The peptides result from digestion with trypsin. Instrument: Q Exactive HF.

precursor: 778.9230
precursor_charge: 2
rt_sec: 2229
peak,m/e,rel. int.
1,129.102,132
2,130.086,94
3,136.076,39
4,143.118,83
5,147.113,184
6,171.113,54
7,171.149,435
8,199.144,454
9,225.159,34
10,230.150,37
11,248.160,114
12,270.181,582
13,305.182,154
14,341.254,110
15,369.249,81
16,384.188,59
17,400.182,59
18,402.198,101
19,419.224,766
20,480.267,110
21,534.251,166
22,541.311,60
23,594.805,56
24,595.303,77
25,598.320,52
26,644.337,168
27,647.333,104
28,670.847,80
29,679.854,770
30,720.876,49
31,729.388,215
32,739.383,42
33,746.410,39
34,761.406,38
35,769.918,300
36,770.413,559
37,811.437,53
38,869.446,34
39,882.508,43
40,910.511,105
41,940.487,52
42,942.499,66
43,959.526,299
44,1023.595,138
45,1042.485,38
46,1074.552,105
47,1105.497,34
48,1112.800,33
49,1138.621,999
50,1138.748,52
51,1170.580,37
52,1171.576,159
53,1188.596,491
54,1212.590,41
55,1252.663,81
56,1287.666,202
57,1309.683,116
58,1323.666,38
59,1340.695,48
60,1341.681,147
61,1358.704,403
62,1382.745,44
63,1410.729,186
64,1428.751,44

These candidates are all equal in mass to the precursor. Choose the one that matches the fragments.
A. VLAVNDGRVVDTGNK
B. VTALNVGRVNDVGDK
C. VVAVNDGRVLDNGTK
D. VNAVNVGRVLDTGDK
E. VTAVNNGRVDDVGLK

Select C (VVAVNDGRVLDNGTK).

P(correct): 0.99
Fragment matches: 147.113 is y1 +K, 248.160 is y2 +T, 305.182 is y3 +G, 419.224 is y4 +N, 534.251 is y5 +D, 647.333 is y6 +L, 746.410 is y7 +V, 959.526 is y9 +GR, 480.267 is y9++, 1074.552 is y10 +D, 1188.596 is y11 +N, 594.805 is y11++, 1287.666 is y12 +V, 644.337 is y12++, 1358.704 is y13 +A, 679.854 is y13++, 729.388 is y14++ +V, 199.144 is b2 +VV, 270.181 is b3 +A, 369.249 is b4 +V, 598.320 is b6 +ND, 811.437 is b8 +GR, 910.511 is b9 +V, 1023.595 is b10 +L, 1138.621 is b11 +D, 1252.663 is b12 +N, 1309.683 is b13 +G, 1410.729 is b14 +T, 129.102 is y1-H2O, 130.086 is y1-NH3, 230.150 is y2-H2O, 402.198 is y4-NH3, 942.499 is y9-NH3, 1170.580 is y11-H2O, 1171.576 is y11-NH3, 1340.695 is y13-H2O, 1341.681 is y13-NH3, 670.847 is y13-H2O++, 720.876 is y14-NH3++, 171.149 is a2, 341.254 is a4, 1382.745 is a14, 769.918 is precursor-H2O++, 770.413 is precursor-NH3++, 143.118 is internal VA-CO, 171.113 is internal VA, 400.182 is internal AVND, 595.303 is y11++ isotope